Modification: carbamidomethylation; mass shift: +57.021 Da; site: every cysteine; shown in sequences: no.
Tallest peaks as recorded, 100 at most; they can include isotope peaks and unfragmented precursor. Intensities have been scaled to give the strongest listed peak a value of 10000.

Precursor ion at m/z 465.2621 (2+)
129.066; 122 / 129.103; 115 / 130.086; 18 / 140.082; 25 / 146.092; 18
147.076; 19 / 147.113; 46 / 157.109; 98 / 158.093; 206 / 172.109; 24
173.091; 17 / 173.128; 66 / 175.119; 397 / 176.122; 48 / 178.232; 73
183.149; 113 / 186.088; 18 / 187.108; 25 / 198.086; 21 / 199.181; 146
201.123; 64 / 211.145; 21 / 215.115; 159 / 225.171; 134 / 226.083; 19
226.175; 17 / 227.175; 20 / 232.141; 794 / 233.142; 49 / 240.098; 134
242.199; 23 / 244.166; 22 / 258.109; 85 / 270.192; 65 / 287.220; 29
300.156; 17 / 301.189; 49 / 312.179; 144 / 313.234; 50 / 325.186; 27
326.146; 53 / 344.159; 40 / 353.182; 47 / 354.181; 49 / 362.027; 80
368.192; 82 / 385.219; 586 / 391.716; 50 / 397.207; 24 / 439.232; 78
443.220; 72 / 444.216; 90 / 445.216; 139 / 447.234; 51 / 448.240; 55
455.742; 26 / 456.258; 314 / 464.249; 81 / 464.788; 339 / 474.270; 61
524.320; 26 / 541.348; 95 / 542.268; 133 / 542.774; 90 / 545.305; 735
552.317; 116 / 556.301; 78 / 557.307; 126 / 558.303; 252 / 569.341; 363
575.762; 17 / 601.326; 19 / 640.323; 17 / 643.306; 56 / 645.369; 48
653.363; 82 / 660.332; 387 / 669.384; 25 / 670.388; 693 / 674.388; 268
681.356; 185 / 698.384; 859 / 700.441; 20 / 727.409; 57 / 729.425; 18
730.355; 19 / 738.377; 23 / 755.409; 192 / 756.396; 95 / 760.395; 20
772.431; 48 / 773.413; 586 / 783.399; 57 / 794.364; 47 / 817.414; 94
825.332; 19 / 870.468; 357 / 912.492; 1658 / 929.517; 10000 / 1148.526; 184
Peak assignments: y1 at 175.119, y2 at 232.141, y4 at 474.270, y5 at 545.305, y6 at 660.332, y7 at 773.413, b2 at 270.192, b3 at 385.219, b4 at 456.258, b5 at 569.341, b6 at 698.384, b7 at 755.409, y1-H2O at 157.109, y1-NH3 at 158.093, y2-NH3 at 215.115, y3-NH3 at 344.159, y6-NH3 at 643.306, y7-NH3 at 756.396, b3-NH3 at 368.192, b4-NH3 at 439.232, b5-NH3 at 552.317, b6-NH3 at 681.356, b7-NH3 at 738.377, a2 at 242.199, a5 at 541.348, a6 at 670.388, a7 at 727.409, p at 929.517, internal-LDA at 300.156, y1 iso1 at 176.122, y2 iso1 at 233.142
Hits:
* RLDALEGR	secure, 99%
Monoisotopic mass: 928.5090 Da
Error: +0.7 ppm
Explained intensity: 73%
Cleavages seen: 7 of 7
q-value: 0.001
Residues the ladder does not order: none

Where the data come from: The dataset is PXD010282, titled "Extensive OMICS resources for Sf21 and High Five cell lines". Species in the dataset: Spodoptera frugiperda and Trichoplusia ni. Conditions of this sample: strain: High Five; material: cells; extract: tryptic peptides, high pH reversed-phase prefractionated; method: MaxQuant Andromeda peak list, HCD FTMS. The proteins had been digested by trypsin. Charge deconvolution was applied to those fragments whose charge was readable.